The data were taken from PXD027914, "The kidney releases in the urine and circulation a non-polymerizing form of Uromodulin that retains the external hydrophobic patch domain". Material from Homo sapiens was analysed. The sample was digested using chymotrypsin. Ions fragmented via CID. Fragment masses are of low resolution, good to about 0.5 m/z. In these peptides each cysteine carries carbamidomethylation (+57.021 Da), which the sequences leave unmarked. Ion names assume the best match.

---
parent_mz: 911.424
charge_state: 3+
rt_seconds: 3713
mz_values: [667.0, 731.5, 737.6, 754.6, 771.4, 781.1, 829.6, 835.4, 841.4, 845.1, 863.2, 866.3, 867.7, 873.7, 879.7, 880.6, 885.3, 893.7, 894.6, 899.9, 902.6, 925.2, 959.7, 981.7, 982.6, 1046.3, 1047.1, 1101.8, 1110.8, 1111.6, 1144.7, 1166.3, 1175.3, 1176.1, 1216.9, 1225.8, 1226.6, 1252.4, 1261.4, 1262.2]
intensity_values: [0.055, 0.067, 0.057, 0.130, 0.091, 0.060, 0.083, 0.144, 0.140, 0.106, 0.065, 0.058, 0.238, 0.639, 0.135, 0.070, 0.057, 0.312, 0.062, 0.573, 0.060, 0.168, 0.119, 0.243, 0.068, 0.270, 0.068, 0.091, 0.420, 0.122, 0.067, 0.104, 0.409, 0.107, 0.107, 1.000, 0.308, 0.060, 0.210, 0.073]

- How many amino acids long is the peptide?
  Residues: 24.

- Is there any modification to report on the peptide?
  No reportable modification.

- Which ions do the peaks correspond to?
  667.0 (y12++) | 731.5 (y13++) | 771.4 (b7) | 781.1 (y14++) | 841.4 (y22+++) | 845.1 (y15++) | 866.3 (b8-H2O) | 873.7 (y23+++) | 885.3 (y8-H2O) | 925.2 (y16++) | 981.7 (y17++) | 1046.3 (y18++) | 1110.8 (y19++) | 1144.7 (b20++) | 1175.3 (y20++) | 1225.8 (y21++) | 1261.4 (y22++)

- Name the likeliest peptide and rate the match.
  NPATEEELCQVEEGDKEDVDKAVK (secure, 99%)